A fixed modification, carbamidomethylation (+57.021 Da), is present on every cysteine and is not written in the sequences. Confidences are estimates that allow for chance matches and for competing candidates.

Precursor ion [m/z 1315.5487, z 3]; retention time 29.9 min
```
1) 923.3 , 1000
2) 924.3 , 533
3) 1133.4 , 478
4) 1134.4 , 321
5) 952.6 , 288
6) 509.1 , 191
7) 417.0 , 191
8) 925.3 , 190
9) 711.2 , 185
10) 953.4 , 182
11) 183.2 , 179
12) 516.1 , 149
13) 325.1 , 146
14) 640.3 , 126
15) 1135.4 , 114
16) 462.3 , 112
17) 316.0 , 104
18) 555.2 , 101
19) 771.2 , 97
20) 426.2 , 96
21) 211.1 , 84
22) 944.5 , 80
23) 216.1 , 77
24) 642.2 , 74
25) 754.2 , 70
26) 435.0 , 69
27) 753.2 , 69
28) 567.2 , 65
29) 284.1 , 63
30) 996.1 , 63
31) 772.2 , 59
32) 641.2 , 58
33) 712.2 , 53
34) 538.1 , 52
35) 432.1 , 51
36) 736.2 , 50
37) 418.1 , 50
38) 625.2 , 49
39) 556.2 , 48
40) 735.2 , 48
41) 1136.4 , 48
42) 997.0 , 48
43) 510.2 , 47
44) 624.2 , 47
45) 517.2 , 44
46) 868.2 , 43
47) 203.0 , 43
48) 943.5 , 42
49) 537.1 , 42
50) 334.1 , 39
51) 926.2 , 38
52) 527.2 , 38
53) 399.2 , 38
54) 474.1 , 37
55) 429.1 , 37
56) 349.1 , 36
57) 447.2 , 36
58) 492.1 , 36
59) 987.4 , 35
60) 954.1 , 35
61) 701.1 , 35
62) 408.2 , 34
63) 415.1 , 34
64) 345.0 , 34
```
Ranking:
1. DSMTVDDDSGDNSTQSLDASPLNTESEPIPDAMCTTK (strong)
Elemental formula: C156H250N42O71S3; Bonds covered: 11 of 36; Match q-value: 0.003; Observed mass: 3943.624 Da
Assignments:
923.3 → y8
924.3 → y8 isotope
1133.4 → y10
1134.4 → y10 isotope
952.6 → y17++
509.1 → y4
417.0 → b4-H2O
711.2 → y6
516.1 → b5-H2O
325.1 → b6++
640.3 → y5
462.3 → y8++
316.0 → b3-H2O
435.0 → b4
567.2 → y10++
641.2 → y5 isotope
712.2 → y6 isotope
736.2 → a7
418.1 → b4-H2O isotope
510.2 → y4 isotope
517.2 → b5-H2O isotope
203.0 → b2
334.1 → b3
349.1 → y3
492.1 → y4-NH3

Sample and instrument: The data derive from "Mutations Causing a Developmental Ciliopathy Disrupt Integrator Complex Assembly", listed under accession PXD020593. Species in the dataset: Drosophila melanogaster and Homo sapiens. The digest was prepared with trypsin. The experiment used Orbitrap Fusion as its mass spectrometer. Fragment tolerance: 0.5 m/z.